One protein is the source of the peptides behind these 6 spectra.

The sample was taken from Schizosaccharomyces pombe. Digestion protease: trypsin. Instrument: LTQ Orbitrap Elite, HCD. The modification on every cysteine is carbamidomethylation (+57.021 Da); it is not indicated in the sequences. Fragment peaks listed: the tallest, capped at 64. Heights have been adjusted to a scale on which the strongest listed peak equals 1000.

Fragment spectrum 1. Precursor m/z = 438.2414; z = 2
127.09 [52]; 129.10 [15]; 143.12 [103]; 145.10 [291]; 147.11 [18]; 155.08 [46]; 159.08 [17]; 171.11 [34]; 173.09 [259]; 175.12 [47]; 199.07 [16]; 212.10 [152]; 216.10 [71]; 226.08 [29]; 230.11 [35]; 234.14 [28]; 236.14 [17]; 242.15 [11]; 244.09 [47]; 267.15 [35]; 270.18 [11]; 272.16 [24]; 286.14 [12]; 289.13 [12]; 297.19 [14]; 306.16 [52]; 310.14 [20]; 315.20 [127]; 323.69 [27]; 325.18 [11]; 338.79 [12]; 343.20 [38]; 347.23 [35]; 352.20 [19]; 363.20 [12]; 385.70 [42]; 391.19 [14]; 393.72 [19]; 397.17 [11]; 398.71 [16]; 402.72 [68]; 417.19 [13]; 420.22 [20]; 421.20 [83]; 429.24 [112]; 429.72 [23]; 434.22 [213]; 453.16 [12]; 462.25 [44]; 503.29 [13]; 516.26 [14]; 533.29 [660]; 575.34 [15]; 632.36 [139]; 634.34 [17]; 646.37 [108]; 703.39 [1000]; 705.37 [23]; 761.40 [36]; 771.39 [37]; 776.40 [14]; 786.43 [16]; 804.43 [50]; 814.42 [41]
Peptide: ATGIVQMR (0.99)
What each peak is: 143.12 = internal-GI-CO, 145.10 = a2+, 155.08 = b2-H2O+, 159.08 = internal-TG, 171.11 = internal-GI, 173.09 = b2+, 175.12 = y1+, 212.10 = b3-H2O+, 230.11 = b3+, 267.15 = y4++, 270.18 = internal-GIV, 272.16 = internal-TGI, 289.13 = y2-NH3+, 306.16 = y2+, 315.20 = a4+, 323.69 = y5++, 325.18 = b4-H2O+, 343.20 = b4+, 352.20 = y6++, 393.72 = y7-H2O++, 402.72 = y7++, 417.19 = y3-NH3+, 429.24 = prec-H2O++, 434.22 = y3+, 516.26 = y4-NH3+, 533.29 = y4+, 646.37 = y5+, 703.39 = y6+, 786.43 = y7-H2O+, 804.43 = y7+

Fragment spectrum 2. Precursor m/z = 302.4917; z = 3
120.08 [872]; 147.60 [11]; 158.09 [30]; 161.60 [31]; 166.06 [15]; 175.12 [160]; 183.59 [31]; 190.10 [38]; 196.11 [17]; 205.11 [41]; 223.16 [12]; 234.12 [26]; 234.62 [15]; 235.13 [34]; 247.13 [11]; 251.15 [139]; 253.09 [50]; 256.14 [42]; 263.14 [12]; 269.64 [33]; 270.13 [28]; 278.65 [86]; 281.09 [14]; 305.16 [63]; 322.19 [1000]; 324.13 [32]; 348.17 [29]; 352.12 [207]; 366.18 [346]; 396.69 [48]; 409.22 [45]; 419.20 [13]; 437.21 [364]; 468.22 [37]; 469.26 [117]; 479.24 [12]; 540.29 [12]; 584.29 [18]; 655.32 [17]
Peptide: LHDAFFR (0.99)
What each peak is: 120.08 = Imm-F, 158.09 = y1-NH3+, 161.60 = y2++, 175.12 = y1+, 183.59 = b3++, 223.16 = a2+, 235.13 = y3++, 251.15 = b2+, 253.09 = internal-HD, 305.16 = y2-NH3+, 322.19 = y2+, 324.13 = internal-HDA, 348.17 = b3-H2O+, 366.18 = b3+, 396.69 = y6++, 409.22 = a4+, 419.20 = b4-H2O+, 437.21 = b4+, 469.26 = y3+, 540.29 = y4+, 584.29 = b5+, 655.32 = y5+

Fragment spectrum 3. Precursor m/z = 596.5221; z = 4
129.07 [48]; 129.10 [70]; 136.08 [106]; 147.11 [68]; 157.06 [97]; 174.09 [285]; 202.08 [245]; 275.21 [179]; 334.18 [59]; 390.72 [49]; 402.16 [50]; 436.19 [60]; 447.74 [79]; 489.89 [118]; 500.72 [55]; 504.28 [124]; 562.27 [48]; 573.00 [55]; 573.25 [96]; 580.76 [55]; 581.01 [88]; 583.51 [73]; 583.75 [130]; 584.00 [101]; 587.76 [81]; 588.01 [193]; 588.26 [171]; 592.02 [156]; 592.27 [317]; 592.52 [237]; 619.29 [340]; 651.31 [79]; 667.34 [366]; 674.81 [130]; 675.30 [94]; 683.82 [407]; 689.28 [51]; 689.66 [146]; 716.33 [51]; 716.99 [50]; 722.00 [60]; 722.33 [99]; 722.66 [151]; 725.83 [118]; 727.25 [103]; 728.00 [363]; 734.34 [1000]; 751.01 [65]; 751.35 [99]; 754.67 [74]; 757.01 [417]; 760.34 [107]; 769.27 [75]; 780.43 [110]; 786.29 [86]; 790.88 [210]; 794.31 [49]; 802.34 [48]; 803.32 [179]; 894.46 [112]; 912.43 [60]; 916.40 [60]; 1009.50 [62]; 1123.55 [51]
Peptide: NSDDKDQLTENNDNLYNDKK (0.99)
What each peak is: 129.10 = y1-H2O+, 136.08 = Imm-Y, 147.11 = y1+, 174.09 = a2+, 202.08 = b2+, 275.21 = y2+, 334.18 = y5++, 390.72 = y6++, 447.74 = y7++, 489.89 = y12+++, 500.72 = b9-NH3++, 504.28 = y4+, 562.27 = y9++, 592.02 = prec-H2O++++, 592.27 = prec-NH3++++, 592.52 = prec-NH3++++ iso1, 619.29 = y10++, 651.31 = y16+++, 667.34 = y5+, 674.81 = y11-H2O++, 675.30 = y11-NH3++, 683.82 = y11++, 689.66 = y17+++, 725.83 = y12-NH3++, 728.00 = y18+++, 734.34 = y12++, 757.01 = y19+++, 780.43 = y6+, 786.29 = b7-NH3+, 790.88 = y13++, 803.32 = b7+, 894.46 = y7+, 916.40 = b8+, 1009.50 = y8+, 1123.55 = y9+

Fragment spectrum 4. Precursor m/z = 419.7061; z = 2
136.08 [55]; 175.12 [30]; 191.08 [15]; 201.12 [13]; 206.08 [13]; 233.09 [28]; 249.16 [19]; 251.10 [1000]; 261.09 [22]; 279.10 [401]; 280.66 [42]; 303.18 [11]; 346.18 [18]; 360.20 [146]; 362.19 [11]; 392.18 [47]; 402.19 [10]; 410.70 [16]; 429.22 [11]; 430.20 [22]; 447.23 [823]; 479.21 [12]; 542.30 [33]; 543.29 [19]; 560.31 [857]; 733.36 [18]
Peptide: DYLSGQR (0.99)
What each peak is: 136.08 = Imm-Y, 175.12 = y1+, 201.12 = internal-LS, 251.10 = a2+, 261.09 = b2-H2O+, 279.10 = b2+, 280.66 = y5++, 303.18 = y2+, 360.20 = y3+, 362.19 = y6++, 392.18 = b3+, 410.70 = prec-H2O++, 429.22 = y4-H2O+, 430.20 = y4-NH3+, 447.23 = y4+, 479.21 = b4+, 542.30 = y5-H2O+, 543.29 = y5-NH3+, 560.31 = y5+

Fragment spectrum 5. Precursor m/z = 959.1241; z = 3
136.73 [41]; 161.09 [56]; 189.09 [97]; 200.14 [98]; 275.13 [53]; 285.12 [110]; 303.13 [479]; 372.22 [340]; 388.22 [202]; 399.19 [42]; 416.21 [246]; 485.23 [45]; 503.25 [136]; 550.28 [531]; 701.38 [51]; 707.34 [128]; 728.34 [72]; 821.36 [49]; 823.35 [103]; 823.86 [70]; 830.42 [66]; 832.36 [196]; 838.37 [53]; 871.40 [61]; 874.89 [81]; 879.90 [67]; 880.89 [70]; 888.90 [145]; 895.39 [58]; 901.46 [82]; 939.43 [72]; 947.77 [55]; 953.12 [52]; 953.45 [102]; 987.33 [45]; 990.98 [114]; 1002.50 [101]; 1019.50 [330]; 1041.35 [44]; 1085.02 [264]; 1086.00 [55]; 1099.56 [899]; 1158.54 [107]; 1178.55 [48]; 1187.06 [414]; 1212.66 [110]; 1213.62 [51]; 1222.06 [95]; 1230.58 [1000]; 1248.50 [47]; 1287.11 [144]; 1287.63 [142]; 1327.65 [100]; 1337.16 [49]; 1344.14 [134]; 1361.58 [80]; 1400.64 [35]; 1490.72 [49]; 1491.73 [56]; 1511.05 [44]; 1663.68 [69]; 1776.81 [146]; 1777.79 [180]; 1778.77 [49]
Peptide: STNISGFMGPQHQYDIPTAEDTLPQK (0.99)
What each peak is: 161.09 = a2+, 189.09 = b2+, 275.13 = a3+, 285.12 = b3-H2O+, 303.13 = b3+, 372.22 = y3+, 388.22 = a4+, 399.19 = b4-NH3+, 416.21 = b4+, 485.23 = b5-H2O+, 503.25 = b5+, 550.28 = y10++, 701.38 = y6+, 707.34 = b7+, 823.35 = b15-H2O++, 830.42 = y7+, 832.36 = b15++, 838.37 = b8+, 879.90 = b16-H2O++, 888.90 = b16++, 895.39 = b9+, 901.46 = y8+, 953.12 = prec-H2O+++, 953.45 = prec-NH3+++, 990.98 = y17++, 1002.50 = y9+, 1019.50 = y18++, 1085.02 = y19++, 1099.56 = y10+, 1158.54 = y20++, 1178.55 = y21-NH3++, 1187.06 = y21++, 1222.06 = y22-NH3++, 1230.58 = y22++, 1287.11 = y23++, 1344.14 = y24++, 1776.81 = b16+

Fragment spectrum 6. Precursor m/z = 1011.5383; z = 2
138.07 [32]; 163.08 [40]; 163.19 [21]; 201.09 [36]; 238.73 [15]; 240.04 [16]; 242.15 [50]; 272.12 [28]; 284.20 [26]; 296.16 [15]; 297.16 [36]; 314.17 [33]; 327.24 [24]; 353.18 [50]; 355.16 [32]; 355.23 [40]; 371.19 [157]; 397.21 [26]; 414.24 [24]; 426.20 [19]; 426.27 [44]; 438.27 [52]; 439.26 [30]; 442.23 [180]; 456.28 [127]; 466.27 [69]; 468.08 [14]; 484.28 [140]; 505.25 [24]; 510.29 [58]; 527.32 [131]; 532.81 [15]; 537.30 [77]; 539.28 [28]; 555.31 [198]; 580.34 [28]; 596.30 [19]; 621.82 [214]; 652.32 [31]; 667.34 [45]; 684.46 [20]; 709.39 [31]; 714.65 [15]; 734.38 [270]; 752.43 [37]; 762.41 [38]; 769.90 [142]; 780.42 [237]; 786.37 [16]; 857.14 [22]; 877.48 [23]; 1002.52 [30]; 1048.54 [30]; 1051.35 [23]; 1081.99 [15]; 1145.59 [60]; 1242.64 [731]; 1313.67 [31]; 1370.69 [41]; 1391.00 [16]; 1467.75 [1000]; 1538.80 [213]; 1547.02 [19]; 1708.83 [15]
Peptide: EALGIAPGAPPPWLFAMQR (0.99)
What each peak is: 201.09 = b2+, 242.15 = internal-ALG, 284.20 = internal-LGI, 296.16 = b3-H2O+, 297.16 = internal-APGA, 314.17 = b3+, 353.18 = b4-H2O+, 355.23 = internal-ALGI, 371.19 = b4+, 456.28 = a5+, 466.27 = b5-H2O+, 484.28 = b5+, 505.25 = y4+, 527.32 = a6+, 537.30 = b6-H2O+, 555.31 = b6+, 621.82 = y10++, 652.32 = y5+, 709.39 = b8+, 734.38 = y13++, 752.43 = a9+, 762.41 = b9-H2O+, 769.90 = y14++, 780.42 = b9+, 877.48 = b10+, 1002.52 = prec-H2O++, 1048.54 = y8+, 1145.59 = y9+, 1242.64 = y10+, 1313.67 = y11+, 1370.69 = y12+, 1467.75 = y13+, 1538.80 = y14+

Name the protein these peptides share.
Pre-mRNA-splicing factor sap145 (sap145, Q9UUI3).

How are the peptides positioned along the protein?
NSDDKDQLTENNDNLYNDKK (55-74), DYLSGQR (220-226), ATGIVQMR (241-248), LHDAFFR (282-288), EALGIAPGAPPPWLFAMQR (326-344), STNISGFMGPQHQYDIPTAEDTLPQK (505-530).

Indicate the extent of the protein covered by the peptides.
They cover 87 of 585 residues (15%).